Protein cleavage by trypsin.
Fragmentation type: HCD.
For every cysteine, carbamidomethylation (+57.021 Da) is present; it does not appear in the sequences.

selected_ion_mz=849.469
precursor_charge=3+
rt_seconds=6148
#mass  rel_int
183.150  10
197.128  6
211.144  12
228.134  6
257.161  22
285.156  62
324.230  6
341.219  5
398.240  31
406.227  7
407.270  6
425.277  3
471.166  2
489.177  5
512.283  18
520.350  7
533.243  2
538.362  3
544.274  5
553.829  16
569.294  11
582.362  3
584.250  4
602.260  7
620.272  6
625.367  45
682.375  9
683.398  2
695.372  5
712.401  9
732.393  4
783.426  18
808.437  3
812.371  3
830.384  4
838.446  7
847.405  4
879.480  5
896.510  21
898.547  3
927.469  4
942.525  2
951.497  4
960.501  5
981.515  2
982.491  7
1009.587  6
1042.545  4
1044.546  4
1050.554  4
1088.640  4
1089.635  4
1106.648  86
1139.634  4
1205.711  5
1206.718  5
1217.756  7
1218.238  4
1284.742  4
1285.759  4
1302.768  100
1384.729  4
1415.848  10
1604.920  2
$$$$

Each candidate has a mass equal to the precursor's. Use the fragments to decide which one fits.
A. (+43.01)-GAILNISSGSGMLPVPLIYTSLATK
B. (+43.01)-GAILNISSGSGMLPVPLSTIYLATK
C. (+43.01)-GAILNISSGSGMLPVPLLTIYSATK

Select C ((+43.01)-GAILNISSGSGMLPVPLLTIYSATK).

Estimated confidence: 0.99
Fragment matches:
y12: 1302.768
y10: 1106.648
b3: 285.156
b6: 625.367
b4: 398.240
a3: 257.161
y8: 896.510
b5: 512.283
y7: 783.426
y10²⁺: 553.829
int LP: 211.144
y5: 569.294
int LP-CO: 183.150
y13: 1415.848
b7: 712.401
y6: 682.375
b9-H2O: 838.446
y4: 406.227
int PVPLL: 520.350
b11-H2O: 982.491
y9: 1009.587
int PLL: 324.230
int PV: 197.128
int LN: 228.134
y8-NH3: 879.480
int ILN: 341.219
b7-NH3: 695.372
y11 M+1: 1206.718
y11: 1205.711
y10-H2O M+1: 1089.635
y10-H2O: 1088.640
int PLLT: 425.277
int PLLTI: 538.362